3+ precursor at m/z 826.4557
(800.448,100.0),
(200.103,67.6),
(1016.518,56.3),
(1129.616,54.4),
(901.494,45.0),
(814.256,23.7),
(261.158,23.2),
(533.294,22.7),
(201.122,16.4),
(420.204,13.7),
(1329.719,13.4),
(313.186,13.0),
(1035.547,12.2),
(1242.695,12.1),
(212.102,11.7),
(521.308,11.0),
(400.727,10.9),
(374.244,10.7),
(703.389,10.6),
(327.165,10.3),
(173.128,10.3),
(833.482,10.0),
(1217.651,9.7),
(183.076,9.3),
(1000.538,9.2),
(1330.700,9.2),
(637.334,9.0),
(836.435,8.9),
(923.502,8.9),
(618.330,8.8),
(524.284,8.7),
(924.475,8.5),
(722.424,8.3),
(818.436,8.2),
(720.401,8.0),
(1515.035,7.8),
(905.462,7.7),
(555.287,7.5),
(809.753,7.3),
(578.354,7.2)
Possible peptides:
1. AQLPNPVLDSISIIDTPGILSGEK - 0.99
Chemical formula: C110H185N27O37
Error: +1.1 ppm
Backbone bonds with an ion: 15 of 23
Source protein: EH domain-containing protein 1 (EHD1, Q9H4M9)
Protein positions: 139-162
Protein's organism: Homo sapiens
Precursor neutral mass: 2476.345 Da
Stretches of unproven order: A1-Q2, P4-N5, P6-V7, D9-S10, G18-I19, S21-K24
Explained peaks:
| m/z | ion |
|---|---|
| 420.204 | y(4) |
| 533.294 | y(5) +L |
| 703.389 | y(7) +GI |
| 800.448 | y(8) +P |
| 400.727 | y(8)++ |
| 901.494 | y(9) +T |
| 1016.518 | y(10) +D |
| 1129.616 | y(11) +I |
| 1242.695 | y(12) +I |
| 1329.719 | y(13) +S |
| 200.103 | b(2) +AQ |
| 313.186 | b(3) +L |
| 524.284 | b(5) +PN |
| 720.401 | b(7) +PV |
| 833.482 | b(8) +L |
| 1035.547 | b(10) +DS |
| 183.076 | b(2)-NH3 |
| 1217.651 | b(12)-H2O |
| 173.128 | internal SI-CO |
| 201.122 | internal SI |
| 212.102 | internal PN |
| 521.308 | internal PNPVL |

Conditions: Source species: Homo sapiens. Conditions of this sample: material: peripheral blood mononuclear cell nuclear extract; treatment: none (nuclear proteome); extract: nuclear extract, FASP digest; method: label-free, SAX fractionation; fraction: SAX pH 6. The technique used to fragment the peptides was HCD.